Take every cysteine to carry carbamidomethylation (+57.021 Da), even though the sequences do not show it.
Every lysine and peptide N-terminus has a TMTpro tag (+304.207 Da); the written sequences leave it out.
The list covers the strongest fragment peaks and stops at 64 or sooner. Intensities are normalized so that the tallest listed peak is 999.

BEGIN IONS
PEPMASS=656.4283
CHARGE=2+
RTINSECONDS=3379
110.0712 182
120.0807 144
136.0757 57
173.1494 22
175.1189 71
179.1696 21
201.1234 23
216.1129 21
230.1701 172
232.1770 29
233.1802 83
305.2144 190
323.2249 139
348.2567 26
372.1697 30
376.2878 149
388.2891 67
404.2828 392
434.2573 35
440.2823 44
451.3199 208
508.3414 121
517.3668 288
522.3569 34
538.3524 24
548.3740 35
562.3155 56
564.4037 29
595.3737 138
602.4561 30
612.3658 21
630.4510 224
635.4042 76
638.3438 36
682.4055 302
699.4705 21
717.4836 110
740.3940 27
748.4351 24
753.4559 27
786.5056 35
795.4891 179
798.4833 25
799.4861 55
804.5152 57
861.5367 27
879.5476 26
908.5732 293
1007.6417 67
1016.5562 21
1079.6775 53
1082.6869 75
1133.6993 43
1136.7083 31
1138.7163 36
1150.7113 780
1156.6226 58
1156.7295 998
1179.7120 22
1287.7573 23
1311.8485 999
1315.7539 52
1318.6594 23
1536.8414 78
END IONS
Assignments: y1 +K 451.32, y2 +G 508.34, y3 +S 595.37, y4 +S 682.41, y5 +I 795.49, y6 +L 908.57, b1 +V 404.28, b2 +L 517.37, b3 +I 630.45, b4 +S 717.48, b5 +S 804.52, b6 +G 861.54, b4-H2O 699.47, b5-H2O 786.51, a1 376.29, a3 602.46, parent 1311.85, intact tag 305.21
Proposed sequence: VLISSGK (0.90); else VLLSSGK (0.10)
Elemental formula: C47[13C]14H108N10[15N]4O16
Theoretical neutral mass: 1310.8419 Da
Explained intensity: 48%
Backbone bonds with an ion: 6 of 6
Precursor neutral mass: 1310.842 Da
Order not fixed by the main ion series: none

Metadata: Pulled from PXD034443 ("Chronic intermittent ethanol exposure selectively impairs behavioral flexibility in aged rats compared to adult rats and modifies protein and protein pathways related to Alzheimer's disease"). Sample species: Rattus norvegicus. Conditions of this sample: material: hippocampus; time: young adult (8 weeks old at start); tmt mix: ethanol gavage and water gavage rats; fraction: 21. Proteolytic enzyme: trypsin. Instrument used: Q Exactive HF.